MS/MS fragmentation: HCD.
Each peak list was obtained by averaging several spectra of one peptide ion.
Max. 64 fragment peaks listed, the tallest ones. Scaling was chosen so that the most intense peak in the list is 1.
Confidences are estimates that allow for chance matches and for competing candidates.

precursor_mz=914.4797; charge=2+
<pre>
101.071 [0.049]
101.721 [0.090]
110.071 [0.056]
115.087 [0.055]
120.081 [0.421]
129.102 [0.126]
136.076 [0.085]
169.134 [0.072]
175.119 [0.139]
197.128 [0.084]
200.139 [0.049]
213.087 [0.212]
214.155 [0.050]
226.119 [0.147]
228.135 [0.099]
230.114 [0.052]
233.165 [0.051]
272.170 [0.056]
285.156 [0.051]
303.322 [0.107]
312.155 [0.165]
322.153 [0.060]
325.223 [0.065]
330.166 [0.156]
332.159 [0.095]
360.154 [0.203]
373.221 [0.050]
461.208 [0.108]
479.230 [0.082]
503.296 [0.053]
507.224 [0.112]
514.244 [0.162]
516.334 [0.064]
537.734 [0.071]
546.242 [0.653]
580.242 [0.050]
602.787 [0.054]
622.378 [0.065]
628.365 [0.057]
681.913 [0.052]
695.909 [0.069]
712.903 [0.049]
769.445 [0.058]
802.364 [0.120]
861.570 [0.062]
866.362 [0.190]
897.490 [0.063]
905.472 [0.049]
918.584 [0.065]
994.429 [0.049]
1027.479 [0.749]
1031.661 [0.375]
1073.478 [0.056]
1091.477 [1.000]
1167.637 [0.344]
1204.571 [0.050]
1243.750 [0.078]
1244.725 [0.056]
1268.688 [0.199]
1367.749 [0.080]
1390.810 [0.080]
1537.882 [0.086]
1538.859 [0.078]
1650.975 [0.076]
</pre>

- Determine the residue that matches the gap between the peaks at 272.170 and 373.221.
  Subtraction gives 101.051, which matches the residue mass of threonine (T) (101.048).

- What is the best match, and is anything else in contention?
  DTLMVTPEAIEAAITPR
Estimated confidence: very strong, 99%

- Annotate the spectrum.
  y(1) +R 175.119 | y(2) +P 272.170 | y(3) +T 373.221 | y(11) 1167.637 | y(12) +T 1268.688 | y(13) +V 1367.749 | b(3) +DTL 330.166 | b(4) +M 461.208 | b(3)-H2O 312.155 | p-H2O++ 905.472

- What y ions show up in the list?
  y1, y2, y3, y11, y12 and y13.

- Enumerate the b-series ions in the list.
  b3 and b4.

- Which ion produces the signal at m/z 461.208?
  Identity of m/z 461.208: b(4) - the first 4 residues (DTLM), charge 1+.